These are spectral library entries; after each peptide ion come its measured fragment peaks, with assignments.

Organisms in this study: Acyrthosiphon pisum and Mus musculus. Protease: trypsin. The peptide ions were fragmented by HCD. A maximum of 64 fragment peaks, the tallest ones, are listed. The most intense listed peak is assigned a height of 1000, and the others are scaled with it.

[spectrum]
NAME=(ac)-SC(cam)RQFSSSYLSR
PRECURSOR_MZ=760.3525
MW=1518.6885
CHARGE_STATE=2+
    110.071,69
    112.087,155 Imm-R-NH3
    115.087,98
    116.071,70
    126.128,66
    127.125,84
    127.131,77
    128.128,105
    128.134,184
    129.066,67
    129.131,194
    130.061,84
    133.043,263 Imm-C(cam)
    134.148,83
    136.076,590 Imm-Y
    158.092,204 y1-NH3
    175.119,689 y1
    178.053,182
    210.025,405
    245.124,249 y2-NH3
    262.151,159 y2
    272.070,272 b2-H2O
    300.112,377
    358.208,101 y3-NH3
    375.235,105 y3
    411.144,66
    428.171,138 b3-H2O
    429.155,68 b3-NH3
    446.182,303 b3
    538.298,92 y4
    557.213,131 b4-NH3
    574.240,106 b4
    607.300,102 y10-NH3++
    615.815,88 y10++
    625.330,151 y5
    695.830,79 y11++
    704.282,87 b5-NH3
    712.362,287 y6
    714.846,218
    721.307,138 b5
    736.340,132
    742.342,122
    745.346,289
    751.346,1000 p-H2O++
    799.394,702 y7
    808.340,122 b6
    877.362,86 b7-H2O
    895.372,122 b7
    928.451,68 y8-H2O
    946.462,794 y8
    954.410,137 a8
    964.394,236 b8-H2O
    982.404,507 b8
    1056.511,125 y9-H2O
    1057.495,253 y9-NH3
    1074.521,746 y9
    1117.473,428 a9
    1145.468,588 b9
    1213.597,177 y10-NH3
    1230.556,296 a10
    1258.552,223 b10
    1317.588,264 a11
    1345.583,190 b11
    1363.599,248
Assignment confidence: 99%

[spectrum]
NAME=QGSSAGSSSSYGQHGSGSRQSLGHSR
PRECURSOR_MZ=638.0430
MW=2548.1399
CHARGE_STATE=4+
    110.071,349 Imm-H
    129.066,235 AG internal
    131.081,146 SA-CO internal
    136.076,363 Imm-Y
    139.050,98
    141.066,100 SA-H2O internal
    145.061,103 GS internal
    147.076,219 SS-CO internal
    157.061,180 SS-H2O internal
    158.092,87 a2
    159.076,79 SA internal
    168.077,144 b2-H2O
    169.061,196 b2-NH3
    175.071,113 SS internal
    175.119,174 y1
    186.087,202 b2
    196.072,79
    214.082,139
    228.098,89
    244.093,81
    256.093,148 b3-NH3
    297.119,141
    307.104,291
    315.130,110
    325.114,355
    343.125,109 b4-NH3
    396.151,132
    455.896,197 y13+++
    456.231,209 y4
    517.924,97
    571.944,122 y16+++
    572.278,150 y16+++ isotope
    586.300,122 y11++
    600.954,136 y17+++
    601.289,167 y17+++ isotope
    614.811,849 y12++
    629.287,91
    629.965,146 y18+++
    633.540,125 p-H2O++++
    633.790,220 p-NH3++++
    634.041,138 p-NH3++++ isotope
    658.976,167 y19+++
    674.828,149 y13-NH3++
    683.340,793 y13++
    687.986,87 y20+++
    688.321,149 y20+++ isotope
    701.324,101
    706.993,167 y21+++
    738.858,82 y14-NH3++
    747.369,223 y14++
    767.368,199
    775.880,1000 y15++
    818.328,96 b10-H2O
    848.901,108 y16-NH3++
    857.412,529 y16++
    892.420,132 y17-NH3++
    900.928,502 y17++
    935.936,120 y18-NH3++
    944.444,381 y18++
    979.452,80 y19-NH3++
    987.960,270 y19++
    1031.477,103 y20++
    1059.987,180 y21++
    1211.588,84 y12-NH3
Assignment confidence: 99%

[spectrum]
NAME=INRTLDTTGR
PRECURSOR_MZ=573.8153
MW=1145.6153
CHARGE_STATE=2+
    110.071,120
    112.087,139 Imm-R-NH3
    113.071,40
    115.087,95
    116.071,63
    158.092,225 y1-NH3
    172.108,61
    175.119,346 y1
    178.053,55
    183.113,57
    195.088,40
    210.025,85
    211.108,41 b2-NH3
    215.114,145 y2-NH3
    228.134,75 b2
    232.140,68 y2
    254.125,93
    316.161,70 y3-NH3
    333.188,58 y3
    355.172,39
    367.209,45 b3-NH3
    384.235,135 b3
    390.210,100
    434.236,852 y4
    451.229,36
    451.739,60 y8-NH3++
    457.288,38 a4
    460.251,89 y8++
    485.283,55 b4
    508.760,93 y9-NH3++
    517.273,105 y9++
    549.263,223 y5
    551.802,322
    556.296,53
    564.810,208 p-H2O++
    565.303,166 p-NH3++
    570.373,53 a5
    598.367,69 b5
    600.310,57
    615.393,59
    641.409,102
    662.347,269 y6
    696.366,35 b6-NH3
    713.394,1000 b6
    719.367,60
    745.383,78 y7-H2O
    763.394,526 y7
    770.412,40
    796.430,67 b7-H2O
    814.441,110 b7
    871.461,47
    887.495,79 a8
    897.479,47 b8-H2O
    902.469,178 y8-NH3
    912.454,58
    915.489,92 b8
    928.485,35
    944.517,83 a9
    972.510,135 b9
    989.540,40
    990.522,153
    999.486,72
    1016.512,473 y9-NH3
    1027.481,43
Assignment confidence: 99%